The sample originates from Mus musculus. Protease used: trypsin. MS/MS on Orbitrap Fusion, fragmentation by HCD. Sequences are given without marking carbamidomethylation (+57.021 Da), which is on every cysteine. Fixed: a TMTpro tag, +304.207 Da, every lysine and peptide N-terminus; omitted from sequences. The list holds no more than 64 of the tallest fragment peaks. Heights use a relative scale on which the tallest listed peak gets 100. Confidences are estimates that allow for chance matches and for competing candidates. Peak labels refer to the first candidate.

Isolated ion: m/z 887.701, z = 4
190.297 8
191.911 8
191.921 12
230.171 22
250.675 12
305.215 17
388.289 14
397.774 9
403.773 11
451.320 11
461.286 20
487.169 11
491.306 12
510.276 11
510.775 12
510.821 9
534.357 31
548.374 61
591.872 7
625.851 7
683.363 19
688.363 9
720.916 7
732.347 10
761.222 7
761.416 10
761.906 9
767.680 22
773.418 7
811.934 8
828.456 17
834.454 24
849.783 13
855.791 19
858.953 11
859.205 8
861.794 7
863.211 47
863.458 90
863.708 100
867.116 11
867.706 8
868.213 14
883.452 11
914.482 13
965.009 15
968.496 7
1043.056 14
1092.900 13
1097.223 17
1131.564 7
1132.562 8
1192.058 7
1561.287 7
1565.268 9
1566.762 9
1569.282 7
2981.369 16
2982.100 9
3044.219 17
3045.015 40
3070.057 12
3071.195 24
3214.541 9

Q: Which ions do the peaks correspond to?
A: y1 (451.320), y2 (548.374), y4 2+ (534.357), y5 2+ (591.872), y7 2+ (720.916), y11 2+ (914.482), y12 2+ (965.009), y14 2+ (1043.056), b3 2+ (510.276), b7 2+ (732.347), b2-H3PO4 2+ (403.773), b3-H3PO4 2+ (461.286), b6-H3PO4 2+ (625.851), b7-H3PO4 2+ (683.363), b10-H3PO4 2+ (811.934), b17-H3PO4 2+ (1192.058), parent-H3PO4 4+ (863.211), parent-NH3 4+ (883.452), intact tag (305.215), b3 2+ iso1 (510.775), parent-H3PO4 4+ iso1 (863.458), parent-H3PO4 4+ iso2 (863.708)

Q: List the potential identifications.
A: KS(ph)DAEEDGVTGSQDEEDSKPK (prob. 99%)